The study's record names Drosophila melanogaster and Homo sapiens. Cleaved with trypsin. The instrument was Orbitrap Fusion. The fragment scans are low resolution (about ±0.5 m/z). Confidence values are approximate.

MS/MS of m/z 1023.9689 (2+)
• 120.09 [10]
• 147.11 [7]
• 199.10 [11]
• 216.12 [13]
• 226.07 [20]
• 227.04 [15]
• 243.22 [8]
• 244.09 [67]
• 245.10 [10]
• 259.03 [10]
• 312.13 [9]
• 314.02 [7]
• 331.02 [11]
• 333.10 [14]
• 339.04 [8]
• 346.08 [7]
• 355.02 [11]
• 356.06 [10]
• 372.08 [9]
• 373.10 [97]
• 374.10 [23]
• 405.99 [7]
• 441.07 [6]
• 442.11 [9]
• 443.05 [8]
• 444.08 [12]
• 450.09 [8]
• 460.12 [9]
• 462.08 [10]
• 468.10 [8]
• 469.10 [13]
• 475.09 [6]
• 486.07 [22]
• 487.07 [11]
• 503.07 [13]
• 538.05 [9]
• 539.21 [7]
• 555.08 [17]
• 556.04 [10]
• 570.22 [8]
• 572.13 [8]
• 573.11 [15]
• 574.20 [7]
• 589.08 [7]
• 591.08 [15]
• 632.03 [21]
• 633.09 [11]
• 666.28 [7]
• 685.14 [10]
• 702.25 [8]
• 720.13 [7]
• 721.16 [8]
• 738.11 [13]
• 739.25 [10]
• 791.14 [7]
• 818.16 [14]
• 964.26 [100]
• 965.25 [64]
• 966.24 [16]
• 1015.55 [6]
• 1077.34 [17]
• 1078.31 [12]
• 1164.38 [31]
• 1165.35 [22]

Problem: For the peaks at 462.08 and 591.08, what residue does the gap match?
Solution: The observed gap, 129.00, agrees with the residue mass of glutamate (E), 129.04.

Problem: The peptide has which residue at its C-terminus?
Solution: K (lysine).

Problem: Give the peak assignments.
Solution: y7 964.26, b3 373.10, b2 244.09, y7 iso1 965.25, y9 1164.38, b3 iso1 374.10, b4 486.07, y9 iso1 1165.35, b2-H2O 226.07, b5-H2O 555.08, y8 1077.34, b5 573.11, y4 591.08, y2 333.10, b4-NH3 469.10, y5 738.11, y8 iso1 1078.31, y3-H2O 444.08, b3-H2O 355.02, y3 462.08, b6-H2O 702.25, b4-H2O 468.10, y5-NH3 721.16, b6 720.13, y1 147.11

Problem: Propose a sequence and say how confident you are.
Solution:
  NEELSFYSLPEFEEWK (0.99)

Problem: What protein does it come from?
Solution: DNA topoisomerase 2 (Top2, P15348, Drosophila melanogaster), residues 564 to 579.

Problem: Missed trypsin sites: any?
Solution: No.

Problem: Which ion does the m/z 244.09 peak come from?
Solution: Identity of m/z 244.09: b2 - the first 2 residues (NE), charge 1+.

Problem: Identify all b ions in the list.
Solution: b2, b3, b4, b5 and b6.